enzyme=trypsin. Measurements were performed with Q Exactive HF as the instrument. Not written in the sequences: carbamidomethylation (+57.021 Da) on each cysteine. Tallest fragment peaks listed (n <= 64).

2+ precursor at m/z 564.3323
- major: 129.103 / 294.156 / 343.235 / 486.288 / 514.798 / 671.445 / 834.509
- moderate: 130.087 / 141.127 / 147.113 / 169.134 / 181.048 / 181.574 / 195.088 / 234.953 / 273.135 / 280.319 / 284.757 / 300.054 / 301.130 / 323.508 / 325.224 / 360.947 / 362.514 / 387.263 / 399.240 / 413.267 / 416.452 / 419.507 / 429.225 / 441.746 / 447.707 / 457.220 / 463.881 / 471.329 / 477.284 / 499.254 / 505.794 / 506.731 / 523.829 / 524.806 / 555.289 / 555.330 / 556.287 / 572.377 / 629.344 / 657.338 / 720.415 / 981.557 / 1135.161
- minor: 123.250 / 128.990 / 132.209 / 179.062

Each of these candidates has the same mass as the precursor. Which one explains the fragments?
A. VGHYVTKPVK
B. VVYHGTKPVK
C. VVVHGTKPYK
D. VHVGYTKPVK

Option: A; peptide: VGHYVTKPVK. Matching the b and y ions to the spectrum gives 14 for A, 9 for B, 3 for C and 9 for D.

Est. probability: 0.99
Marked peaks:
ion	m/z
y8++	486.288
y7	834.509
b3	294.156
y3	343.235
y6	671.445
y9++	514.798
a2	129.103
int(HY)	301.130
y8-H2O++	477.284
y1	147.113
p-H2O++	555.330
b5	556.287
y5	572.377
b4	457.220
int(GH)	195.088
b6	657.338
a4	429.225
y4	471.329
b9	981.557
a6	629.344
y9-H2O++	505.794
y3-H2O	325.224
b8++	441.746
y1-NH3	130.087
int(HY-CO)	273.135